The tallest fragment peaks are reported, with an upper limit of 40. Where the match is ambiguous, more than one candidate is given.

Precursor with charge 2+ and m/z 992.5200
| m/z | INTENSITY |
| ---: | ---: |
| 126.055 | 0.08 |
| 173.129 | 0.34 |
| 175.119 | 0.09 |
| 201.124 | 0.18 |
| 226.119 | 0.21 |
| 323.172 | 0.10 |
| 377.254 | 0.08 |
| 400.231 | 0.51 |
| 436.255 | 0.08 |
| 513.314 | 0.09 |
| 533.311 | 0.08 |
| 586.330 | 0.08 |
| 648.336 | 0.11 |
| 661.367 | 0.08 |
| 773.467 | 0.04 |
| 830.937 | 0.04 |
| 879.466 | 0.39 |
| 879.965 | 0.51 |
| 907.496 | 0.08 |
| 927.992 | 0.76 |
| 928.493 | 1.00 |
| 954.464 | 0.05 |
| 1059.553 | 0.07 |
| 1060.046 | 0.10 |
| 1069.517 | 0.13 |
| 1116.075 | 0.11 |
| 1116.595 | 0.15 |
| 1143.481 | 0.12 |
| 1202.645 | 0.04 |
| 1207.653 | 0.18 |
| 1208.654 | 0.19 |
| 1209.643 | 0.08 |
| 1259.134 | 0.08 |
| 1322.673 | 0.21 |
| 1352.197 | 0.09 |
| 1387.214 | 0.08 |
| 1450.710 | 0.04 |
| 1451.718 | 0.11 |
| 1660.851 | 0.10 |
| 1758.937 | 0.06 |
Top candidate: AGPPPIQDGEFTFLLPAGR with an M+1 precursor
Reliability: 90%
Modified residues: none; Share of listed intensity explained: 68%; Cleavages seen: 10 of 18; Protein match: Transmembrane emp24 domain-containing protein 1 (TMED1, Q13445); Position in protein: 24-42; Protein's organism: Homo sapiens; Observed mass: 1983.025 Da (M+1 peak); Residues the ladder does not order: A1-G2, P5-I6, G9-T12, F13-L14, P16-G18
Peak assignments: 928.49: y17^2 M+1 | 927.99: y17^2 | 879.97: y16^2 M+1 | 400.23: y4 | 879.47: y16^2 | 226.12: b3 | 1322.67: y12 | 1208.65: y11 M+1 | 1207.65: y11 | 648.34: int(PPPIQD) | 323.17: b4 | 175.12: y1 | 513.31: y5 | 533.31: b6 | 436.26: int(PPIQ) | 661.37: b7 | 830.94: y15^2 | 773.47: y7

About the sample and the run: The sample was taken from Homo sapiens. Spectra were acquired by HCD fragmentation.